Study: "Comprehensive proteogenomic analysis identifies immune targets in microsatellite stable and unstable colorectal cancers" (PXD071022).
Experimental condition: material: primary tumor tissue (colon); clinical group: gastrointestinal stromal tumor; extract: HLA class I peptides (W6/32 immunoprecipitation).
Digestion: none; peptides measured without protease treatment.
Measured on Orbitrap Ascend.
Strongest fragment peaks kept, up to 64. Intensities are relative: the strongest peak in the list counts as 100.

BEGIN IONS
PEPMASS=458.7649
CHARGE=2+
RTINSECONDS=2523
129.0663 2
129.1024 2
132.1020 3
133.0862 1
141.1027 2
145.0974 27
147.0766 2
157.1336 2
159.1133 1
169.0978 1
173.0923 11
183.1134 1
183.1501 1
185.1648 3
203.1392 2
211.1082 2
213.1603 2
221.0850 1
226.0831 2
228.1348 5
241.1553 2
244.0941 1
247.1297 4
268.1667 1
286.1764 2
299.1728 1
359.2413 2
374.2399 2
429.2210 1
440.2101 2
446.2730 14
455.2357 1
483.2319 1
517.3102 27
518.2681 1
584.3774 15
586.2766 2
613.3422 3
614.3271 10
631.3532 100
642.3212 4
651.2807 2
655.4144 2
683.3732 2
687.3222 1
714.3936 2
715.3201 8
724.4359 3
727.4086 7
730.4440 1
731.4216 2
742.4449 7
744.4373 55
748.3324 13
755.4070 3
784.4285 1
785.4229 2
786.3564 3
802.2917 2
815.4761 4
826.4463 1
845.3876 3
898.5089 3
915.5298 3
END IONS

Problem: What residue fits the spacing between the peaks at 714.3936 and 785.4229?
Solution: Here the gap is 71.0293, a match for alanine (A) with its residue mass of 71.0371.

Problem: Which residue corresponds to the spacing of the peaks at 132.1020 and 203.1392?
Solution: gap=71.0372; residue=alanine (A); residue mass=71.0371

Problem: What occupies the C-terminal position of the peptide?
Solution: That is leucine or isoleucine (L/I).

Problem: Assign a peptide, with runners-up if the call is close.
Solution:
#1 TAINASRAL (confidence 99%)

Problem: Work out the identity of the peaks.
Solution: 631.3532 [y6] | 744.4373 [y7] | 517.3102 [y5] | 145.0974 [a2] | 446.2730 [y4] | 173.0923 [b2] | 614.3271 [y6-NH3] | 727.4086 [y7-NH3] | 228.1348 [int. IN] | 815.4761 [y8] | 132.1020 [y1] | 613.3422 [y6-H2O] | 286.1764 [b3] | 203.1392 [y2] | 785.4229 [b8] | 714.3936 [b7] | 359.2413 [y3] | 268.1667 [b3-H2O] | 429.2210 [int. NASR] | 299.1728 [int. AIN]

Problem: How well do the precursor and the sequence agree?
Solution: The calculated m/z equals 458.7642; accordingly, the error equals +1.6 ppm.

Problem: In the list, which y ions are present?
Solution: y1, y2, y3, y4, y5, y6, y7 and y8.

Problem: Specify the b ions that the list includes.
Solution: b2, b3, b7 and b8.